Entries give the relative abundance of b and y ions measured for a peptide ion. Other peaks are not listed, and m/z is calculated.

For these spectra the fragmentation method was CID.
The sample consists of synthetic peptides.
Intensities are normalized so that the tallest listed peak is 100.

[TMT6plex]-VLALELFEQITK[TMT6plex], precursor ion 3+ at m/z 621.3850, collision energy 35
359.74  5 = y4++
376.28  60 = y1
424.26  4 = y5++
442.32  1 = b2
477.32  100 = y2
497.79  2 = y6++
513.36  3 = b3
590.41  21 = y3
718.47  7 = y4
755.49  4 = b5
847.51  2 = y5
868.57  11 = b6
1015.64  6 = b7
1144.68  2 = b8
1272.74  1 = b9

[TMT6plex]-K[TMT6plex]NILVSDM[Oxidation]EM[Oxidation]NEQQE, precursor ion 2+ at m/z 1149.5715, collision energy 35
587.43  17 = b1
614.89  10 = b7++
647.26  5 = y5
688.40  2 = b8++
701.47  17 = b2
752.93  7 = b9++
794.30  12 = y6
814.56  26 = b3
826.44  7 = b10++
883.47  14 = b11++
923.34  7 = y7
927.64  50 = b4
947.99  52 = b12++
1012.02  69 = b13++
1026.71  100 = b5
1070.38  14 = y8
1076.04  81 = b14++
1113.74  17 = b6
1228.77  90 = b7
1272.44  14 = y10
1371.50  5 = y11
1375.80  5 = b8
1484.59  2 = y12
1504.84  10 = b9
1651.88  2 = b10
1894.97  5 = b12

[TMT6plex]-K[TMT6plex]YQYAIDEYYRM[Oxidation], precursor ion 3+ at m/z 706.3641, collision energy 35
439.78  33 = b3++
521.31  25 = b4++
556.83  33 = b5++
613.37  17 = b6++
648.28  17 = y4
670.88  100 = b7++
735.41  33 = b8++
777.32  25 = y5
816.94  33 = b9++
892.35  8 = y6
898.47  17 = b10++

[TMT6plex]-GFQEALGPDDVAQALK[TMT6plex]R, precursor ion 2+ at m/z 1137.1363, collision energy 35
434.26  7 = b2
532.38  3 = y2
562.32  15 = b3
565.35  2 = y8++
645.46  3 = y3
691.36  44 = b4
699.90  2 = y11++
716.50  9 = y4
756.44  2 = y12++
762.40  54 = b5
791.96  7 = y13++
844.56  6 = y5
856.48  2 = y14++
875.48  60 = b6
915.59  15 = y6
920.51  3 = y15++
932.50  30 = b7
994.04  8 = y16++
1014.66  100 = y7
1029.56  7 = b8
1050.08  21 = b16++
1129.69  38 = y8
1144.58  35 = b9
1244.72  4 = y9
1259.61  72 = b10
1341.77  32 = y10
1358.68  9 = b11
1398.79  76 = y11
1429.72  7 = b12
1511.87  24 = y12
1557.77  9 = b13
1582.91  35 = y13
1628.81  5 = b14
1711.95  7 = y14
1741.90  7 = b15
1840.01  2 = y15
1987.08  2 = y16

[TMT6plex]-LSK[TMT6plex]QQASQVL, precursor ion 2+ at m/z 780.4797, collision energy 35
343.25  2 = b1
430.29  3 = b2
522.33  10 = b5++
557.85  14 = b6++
601.37  16 = b7++
609.36  5 = y9++
665.40  100 = b8++
714.93  68 = b9++
787.54  1 = b3
915.60  3 = b4
1043.66  3 = b5
1114.70  3 = b6
1130.67  2 = y8
1201.73  3 = b7
1217.71  4 = y9

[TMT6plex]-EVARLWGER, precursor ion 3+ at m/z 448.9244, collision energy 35
175.12  26 = y1
274.13  1 = y4++
304.16  2 = y2
330.68  2 = y5++
343.21  35 = b4++
359.21  13 = b1
361.18  28 = y3
399.76  10 = b5++
408.73  3 = y6++
444.25  2 = y7++
458.28  12 = b2
492.80  16 = b6++
493.78  34 = y8++
521.31  27 = b7++
529.32  14 = b3
547.26  34 = y4
585.83  100 = b8++
660.35  25 = y5

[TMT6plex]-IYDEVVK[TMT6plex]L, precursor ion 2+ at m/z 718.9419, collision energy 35
343.25  22 = b1
344.25  1 = y4++
489.36  25 = y2
506.32  13 = b2
588.43  22 = y3
621.34  100 = b3
653.39  70 = b7++
687.50  20 = y4
750.39  22 = b4
816.54  85 = y5
849.46  25 = b5
931.57  21 = y6
948.52  25 = b6
1094.63  57 = y7

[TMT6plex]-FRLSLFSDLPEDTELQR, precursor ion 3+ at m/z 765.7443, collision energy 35
416.26  6 = y3
494.24  14 = y8++
497.31  5 = b6++
540.82  4 = b7++
545.30  2 = y4
550.78  1 = y9++
598.34  100 = b8++
646.35  28 = y5
654.88  42 = b9++
703.41  4 = b10++
733.46  1 = b4
825.44  30 = b12++
875.96  2 = b13++
890.42  5 = y7
940.49  10 = b14++
987.47  39 = y8
993.61  1 = b6
997.03  3 = b15++
1061.06  4 = b16++
1100.56  27 = y9
1195.67  6 = b8
1215.59  1 = y10
1302.62  1 = y11
1308.75  8 = b9

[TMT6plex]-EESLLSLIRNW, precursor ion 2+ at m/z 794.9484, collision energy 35
319.14  2 = y2
359.21  13 = b1
475.24  6 = y3
488.26  19 = b2
575.29  19 = b3
588.33  6 = y4
635.88  56 = b9++
688.37  31 = b4
692.90  79 = b10++
701.41  100 = y5
788.44  10 = y6
801.46  14 = b5
888.49  17 = b6
901.53  21 = y7
1001.57  20 = b7
1014.61  10 = y8
1101.64  27 = y9
1114.66  17 = b8
1230.68  19 = y10

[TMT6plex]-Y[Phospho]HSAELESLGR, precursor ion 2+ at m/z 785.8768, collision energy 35
232.14  5 = y2
337.70  2 = y6++
345.22  13 = y3
402.22  4 = y7++
432.26  77 = y4
437.74  1 = y8++
449.19  22 = b5++
473.20  57 = b1
481.25  2 = y9++
505.73  25 = b6++
549.78  9 = y10++
561.30  30 = y5
570.25  23 = b7++
610.26  28 = b2
613.77  19 = b8++
670.31  9 = b9++
674.38  84 = y6
697.29  20 = b3
698.82  23 = b10++
768.33  100 = b4
803.43  21 = y7
874.46  28 = y8
897.37  73 = b5
961.49  43 = y9
1010.45  41 = b6
1098.55  61 = y10
1139.50  80 = b7
1226.53  8 = b8
1339.61  2 = b9
1396.63  32 = b10

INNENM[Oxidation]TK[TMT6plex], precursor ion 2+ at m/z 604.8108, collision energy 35
228.13  7 = b2
342.18  7 = b3
369.70  5 = y4++
376.28  64 = y1
434.23  5 = y5++
471.22  27 = b4
477.32  55 = y2
491.25  100 = y6++
548.27  36 = y7++
585.26  19 = b5
624.36  19 = y3
732.30  9 = b6
738.40  48 = y4
833.35  9 = b7
867.44  15 = y5
981.49  13 = y6

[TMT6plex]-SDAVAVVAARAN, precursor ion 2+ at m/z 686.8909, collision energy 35
301.17  1 = y6++
317.20  8 = b1
360.20  4 = y3
386.23  9 = y8++
431.24  4 = y4
432.23  65 = b2
502.27  8 = y5
503.27  23 = b3
585.35  100 = b10++
601.34  14 = y6
602.33  32 = b4
620.86  43 = b11++
700.41  9 = y7
771.45  26 = y8
772.44  48 = b6
870.52  12 = y9
871.51  31 = b7
941.55  49 = y10
942.55  36 = b8
1013.58  7 = b9
1056.58  8 = y11

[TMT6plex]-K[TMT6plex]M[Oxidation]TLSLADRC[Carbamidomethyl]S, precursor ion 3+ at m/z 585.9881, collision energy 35
422.18  50 = y3
518.32  25 = b5++
574.86  25 = b6++
667.89  100 = b8++
745.94  50 = b9++
808.36  25 = y7